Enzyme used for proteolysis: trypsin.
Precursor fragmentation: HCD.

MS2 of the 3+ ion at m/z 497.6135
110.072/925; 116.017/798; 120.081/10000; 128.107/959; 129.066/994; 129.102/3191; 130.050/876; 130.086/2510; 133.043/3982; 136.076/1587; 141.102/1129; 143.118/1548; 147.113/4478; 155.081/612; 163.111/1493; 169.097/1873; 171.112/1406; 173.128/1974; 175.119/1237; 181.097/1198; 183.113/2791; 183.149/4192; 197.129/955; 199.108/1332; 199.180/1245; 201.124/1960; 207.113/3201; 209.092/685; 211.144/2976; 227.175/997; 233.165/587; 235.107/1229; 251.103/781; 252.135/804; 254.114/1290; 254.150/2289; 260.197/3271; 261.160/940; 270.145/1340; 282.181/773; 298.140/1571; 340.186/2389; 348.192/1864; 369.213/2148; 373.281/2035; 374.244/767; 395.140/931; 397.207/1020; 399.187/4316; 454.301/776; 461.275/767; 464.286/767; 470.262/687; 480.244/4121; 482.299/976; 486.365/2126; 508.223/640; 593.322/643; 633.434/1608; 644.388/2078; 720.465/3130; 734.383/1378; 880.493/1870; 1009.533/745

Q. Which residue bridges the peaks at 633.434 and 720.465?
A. A residue mass of 87.032, that of serine (S), matches the observed gap of 87.031.

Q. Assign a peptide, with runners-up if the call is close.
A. {"VTAPLEC(+57.02)SFLLLK": 0.99}

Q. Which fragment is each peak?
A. y1 = 147.113; y2 = 260.197; y3 = 373.281; y4 = 486.365; y5 = 633.434; y6 = 720.465; y7 = 880.493; y8 = 1009.533; b2 = 201.124; b4 = 369.213; b5 = 482.299; y1-H2O = 129.102; y1-NH3 = 130.086; b2-H2O = 183.113; b3-H2O = 254.150; b5-H2O = 464.286; a2 = 173.128; a5 = 454.301; internal-TAP-H2O = 252.135; internal-TAP = 270.145; internal-APL = 282.181; internal-PLE = 340.186; internal-SFL = 348.192; internal-FLL = 374.244; internal-C(+57.02)SF = 395.140; internal-SFLL = 461.275; internal-C(+57.02)SFL = 508.223; immonium F = 120.081; immonium C(cam) = 133.043

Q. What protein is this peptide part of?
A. Zinc finger TRAF-type-containing protein 1 (ZFTRAF1, P0DTL6), residues 335 to 347.

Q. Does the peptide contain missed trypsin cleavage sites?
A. There are none.